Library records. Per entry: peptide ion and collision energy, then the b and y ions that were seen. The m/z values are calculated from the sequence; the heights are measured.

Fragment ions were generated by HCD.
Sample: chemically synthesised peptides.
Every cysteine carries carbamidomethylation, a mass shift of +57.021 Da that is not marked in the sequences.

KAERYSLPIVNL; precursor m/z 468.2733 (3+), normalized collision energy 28
132.102  170 y1
200.139  30 b2
246.145  160 y2
345.213  10 y3
424.735  170 b7²⁺
473.261  519 b8²⁺
529.803  999 b9²⁺
579.338  280 b10²⁺
636.359  150 b11²⁺
848.462  90 b7
1058.599  70 b9

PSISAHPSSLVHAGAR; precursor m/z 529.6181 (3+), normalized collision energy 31
175.119  230 y1
185.092  420 b2
256.140  330 y5²⁺
297.156  50 b6²⁺
298.176  40 b3
303.178  180 y3
374.215  390 y4
385.208  130 b4
432.714  50 b9²⁺
449.249  50 y9²⁺
489.256  140 b10²⁺
497.775  799 y10²⁺
511.274  569 y5
566.305  380 y11²⁺
593.304  280 b6
601.823  110 y12²⁺
607.320  60 b12²⁺
610.342  230 y6
645.339  579 y13²⁺
701.881  330 y14²⁺
745.397  839 y15²⁺
810.458  150 y8
897.490  230 y9
977.505  130 b10
994.543  999 y10
1076.573  130 b11

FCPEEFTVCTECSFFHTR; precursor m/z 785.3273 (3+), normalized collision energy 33
175.119  210 y1
207.116  40 y3²⁺
276.167  330 y2
280.651  20 y4²⁺
308.106  829 b2
354.185  20 y5²⁺
413.226  420 y3
477.716  30 y7²⁺
560.294  340 y4
672.777  230 y10²⁺
707.362  240 y5
722.311  110 y11²⁺
772.835  120 y12²⁺
794.394  380 y6
846.369  150 y13²⁺
910.890  120 y14²⁺
954.425  619 y7
975.411  70 y15²⁺
1023.938  539 y16²⁺
1083.468  320 y8
1184.515  490 y9
1344.546  999 y10
1443.614  280 y11
1544.662  190 y12
1691.730  70 y13

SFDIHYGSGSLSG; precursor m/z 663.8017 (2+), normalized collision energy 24
163.071  999 y2
235.108  150 b2
276.155  110 y3
350.135  150 b3
363.187  10 y4
420.209  20 y5
463.219  20 b4
482.712  20 b9²⁺
489.238  10 y10²⁺
507.241  20 y6
526.228  160 b10²⁺
564.262  30 y7
582.770  170 b11²⁺
600.278  110 b5
620.286  10 y12²⁺
626.286  430 b12²⁺
727.326  40 y8
763.341  90 b6
820.362  50 b7
864.385  70 y9
907.394  60 b8
964.416  70 b9
977.469  40 y10
1051.448  460 b10
1092.496  180 y11
1164.532  450 b11